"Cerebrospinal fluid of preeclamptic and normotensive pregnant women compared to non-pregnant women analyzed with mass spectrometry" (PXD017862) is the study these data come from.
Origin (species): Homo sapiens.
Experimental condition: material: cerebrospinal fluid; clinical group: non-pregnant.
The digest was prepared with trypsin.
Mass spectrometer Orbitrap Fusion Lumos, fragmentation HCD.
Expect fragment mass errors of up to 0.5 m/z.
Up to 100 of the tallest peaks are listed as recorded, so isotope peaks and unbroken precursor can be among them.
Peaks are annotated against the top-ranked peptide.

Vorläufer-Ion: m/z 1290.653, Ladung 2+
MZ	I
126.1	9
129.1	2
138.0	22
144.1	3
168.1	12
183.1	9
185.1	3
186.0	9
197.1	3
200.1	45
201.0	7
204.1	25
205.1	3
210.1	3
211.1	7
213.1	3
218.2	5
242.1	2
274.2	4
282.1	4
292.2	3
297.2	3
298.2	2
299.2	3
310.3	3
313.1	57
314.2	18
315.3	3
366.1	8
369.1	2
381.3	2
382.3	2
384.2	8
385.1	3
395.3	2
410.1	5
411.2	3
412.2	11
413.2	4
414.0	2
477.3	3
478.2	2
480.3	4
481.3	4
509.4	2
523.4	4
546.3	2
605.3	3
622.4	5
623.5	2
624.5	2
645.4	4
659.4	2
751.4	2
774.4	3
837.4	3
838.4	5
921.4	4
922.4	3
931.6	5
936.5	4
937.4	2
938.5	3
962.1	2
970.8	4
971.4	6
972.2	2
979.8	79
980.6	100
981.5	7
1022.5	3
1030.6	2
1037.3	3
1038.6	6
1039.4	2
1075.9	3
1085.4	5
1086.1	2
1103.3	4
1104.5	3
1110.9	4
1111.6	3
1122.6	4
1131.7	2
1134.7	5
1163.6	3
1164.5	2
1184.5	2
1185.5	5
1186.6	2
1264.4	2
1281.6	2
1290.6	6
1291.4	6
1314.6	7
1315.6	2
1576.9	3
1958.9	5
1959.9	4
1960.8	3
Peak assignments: no ion series assigned
Putative peptide: unassigned
Measured neutral mass: 2579.291 Da